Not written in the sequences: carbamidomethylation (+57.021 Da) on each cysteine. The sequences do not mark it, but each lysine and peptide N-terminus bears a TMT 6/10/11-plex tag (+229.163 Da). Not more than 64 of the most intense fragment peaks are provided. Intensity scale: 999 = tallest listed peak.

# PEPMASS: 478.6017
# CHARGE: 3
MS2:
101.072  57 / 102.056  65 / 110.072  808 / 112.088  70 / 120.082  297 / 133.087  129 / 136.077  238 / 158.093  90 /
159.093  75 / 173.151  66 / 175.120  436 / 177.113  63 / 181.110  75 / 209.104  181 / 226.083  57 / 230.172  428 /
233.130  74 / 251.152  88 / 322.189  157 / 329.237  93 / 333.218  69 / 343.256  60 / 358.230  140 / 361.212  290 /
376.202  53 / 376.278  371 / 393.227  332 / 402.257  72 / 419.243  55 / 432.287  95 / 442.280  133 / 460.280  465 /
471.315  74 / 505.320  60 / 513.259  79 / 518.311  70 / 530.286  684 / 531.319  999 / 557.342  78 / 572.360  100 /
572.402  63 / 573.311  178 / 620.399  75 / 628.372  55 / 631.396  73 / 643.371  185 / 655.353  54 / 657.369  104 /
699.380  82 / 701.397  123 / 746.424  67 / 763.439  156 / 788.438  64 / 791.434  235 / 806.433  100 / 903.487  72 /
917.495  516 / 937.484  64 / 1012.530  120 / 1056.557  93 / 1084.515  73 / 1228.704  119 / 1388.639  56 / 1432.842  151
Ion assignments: 175.120 y1 +R, 322.189 y2 +F, 393.227 y3 +A, 530.286 y4 +H, 643.371 y5 +I, 806.433 y6 +Y, 903.487 y7 +P, 361.212 b1 +M, 460.280 b2 +V, 531.319 b3 +A, 628.372 b4 +P, 791.434 b5 +Y, 158.093 y1-17, 376.202 y3-17, 513.259 y4-17, 333.218 a1, 432.287 a2, 763.439 a5, 181.110 internal HA-28, 209.104 internal HA, 251.152 internal IH, 110.072 H immonium, 112.088 R-17 immonium, 120.082 F immonium, 136.077 Y immonium, 230.172 whole tag
Possible identities:
1) MVAPYIHAFR (confidence 0.99)
PTMs: only the fixed ones | Monoisotopic mass: 1432.7852 Da | Error: -1.4 ppm | Backbone bonds with an ion: 9 of 9 | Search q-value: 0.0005 | Measured neutral mass: 1432.783 Da

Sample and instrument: Sample organism: Cupriavidus necator H16. Sample details: strain: H16; material: cells. The protease used was trypsin. Instrument used: Q Exactive. The software merged each recognised isotope cluster into one peak at charge 1.